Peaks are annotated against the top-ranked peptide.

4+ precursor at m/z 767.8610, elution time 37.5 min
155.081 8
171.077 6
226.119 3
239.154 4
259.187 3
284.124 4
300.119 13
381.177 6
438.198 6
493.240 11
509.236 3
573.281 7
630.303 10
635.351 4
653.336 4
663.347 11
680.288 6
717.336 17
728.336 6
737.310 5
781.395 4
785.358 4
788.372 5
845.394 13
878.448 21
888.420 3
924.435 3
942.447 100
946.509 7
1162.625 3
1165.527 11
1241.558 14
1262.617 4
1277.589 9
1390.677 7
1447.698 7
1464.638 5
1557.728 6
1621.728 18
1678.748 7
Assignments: y5+ (573.281), y6+ +G (630.303), y7+ +S (717.336), y8+ +A (788.372), y9+ +G (845.394), y10+ +P (942.447), y13+ +P(ox)GE (1241.558), y17+ (1621.728), y18+ +G (1678.748), b8+ (663.347), b14+ (1262.617), b15+ +Q (1390.677), b16+ +G (1447.698), y7-CH4SO+ (653.336), y9-CH4SO+ (781.395), y10-CH4SO+ (878.448), y10-H2O+ (924.435), y17-CH4SO+ (1557.728), a8+ (635.351), GP internal (155.081), P(ox)G internal (171.077), PQ internal (226.119), PGE internal (284.124), GEP(ox) internal (300.119), PPGE internal (381.177), P(ox)GPPGA internal (493.240)
Likeliest peptide: GLP(ox)GPPGAP(ox)GPQGFQGPPGEP(ox)GEPGASGPM(ox)GPR (prob. 15%); else GLPGPP(ox)GAP(ox)GPQGFQGPPGEP(ox)GEPGASGPM(ox)GPR (prob. 15%); else something else (prob. 70%)
Same sequence; the site is what is uncertain.

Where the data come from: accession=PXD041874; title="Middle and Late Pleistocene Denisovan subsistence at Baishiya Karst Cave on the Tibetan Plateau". Experimental condition: material: bone; setting: modern reference specimen. Enzyme used for proteolysis: trypsin. The instrument in this experiment was Orbitrap Exploris 480.